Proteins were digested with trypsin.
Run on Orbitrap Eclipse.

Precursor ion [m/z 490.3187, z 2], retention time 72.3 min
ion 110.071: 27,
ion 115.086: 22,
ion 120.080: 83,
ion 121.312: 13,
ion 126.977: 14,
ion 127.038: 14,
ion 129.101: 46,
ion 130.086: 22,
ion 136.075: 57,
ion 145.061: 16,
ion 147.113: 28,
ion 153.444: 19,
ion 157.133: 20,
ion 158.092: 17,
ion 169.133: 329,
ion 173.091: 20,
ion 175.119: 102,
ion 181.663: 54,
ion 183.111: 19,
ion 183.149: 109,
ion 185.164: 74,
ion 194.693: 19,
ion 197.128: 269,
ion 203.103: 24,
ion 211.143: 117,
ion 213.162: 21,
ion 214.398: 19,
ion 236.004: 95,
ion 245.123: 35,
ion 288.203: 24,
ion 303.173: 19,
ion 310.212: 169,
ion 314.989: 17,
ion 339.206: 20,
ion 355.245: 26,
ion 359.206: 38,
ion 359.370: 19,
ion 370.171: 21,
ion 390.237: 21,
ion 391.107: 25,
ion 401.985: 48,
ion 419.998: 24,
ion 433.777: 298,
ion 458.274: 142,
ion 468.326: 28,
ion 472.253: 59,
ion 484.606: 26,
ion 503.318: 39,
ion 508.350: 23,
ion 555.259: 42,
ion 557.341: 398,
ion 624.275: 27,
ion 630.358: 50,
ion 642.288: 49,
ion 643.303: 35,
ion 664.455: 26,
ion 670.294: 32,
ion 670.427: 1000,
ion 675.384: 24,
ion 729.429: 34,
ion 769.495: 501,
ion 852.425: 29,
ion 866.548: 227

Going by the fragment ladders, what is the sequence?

Charge 2+ and m/z 490.3187 put the neutral mass of the precursor at 978.623 Da.

y fragments, read from the C-terminus, starting with one water and one proton (19.018):
y2 203.103: +184.085 = a gap consistent with P + S
y3 359.206: +156.103 = R
y4 458.274: +99.068 = V
y5 557.341: +99.067 = V
y6 670.427: +113.086 = L/I
y7 769.495: +99.068 = V
y8 866.548: +97.053 = P
The gap from the last y ion to the whole peptide (MH+) is 113.08, which corresponds to L/I

The b series goes from the N-terminus, and its starting value is a proton (1.007):
b2 211.143: +210.136 = a gap consistent with L/I + P
b3 310.212: +99.069 = V

From these steps alone: LPVLVVR<184.085>. L stands for leucine or isoleucine, which have the same mass.

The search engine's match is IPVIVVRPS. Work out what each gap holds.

184.085 Da is PS, whose residues add up to 184.085.
Its calculated mass is 978.623 Da, and the precursor gives 978.623.

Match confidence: 99%
Assigned peaks: 169.13 [internal-PV-CO], 183.15 [a2], 185.16 [internal-VI-CO], 197.13 [internal-PV], 203.10 [y2], 211.14 [b2], 213.16 [internal-VI], 310.21 [b3], 355.25 [internal-VVR], 359.21 [y3], 433.78 [y8(2+)], 458.27 [y4], 508.35 [internal-PVIVV], 557.34 [y5], 664.46 [internal-PVIVVR], 670.43 [y6], 769.50 [y7], 866.55 [y8]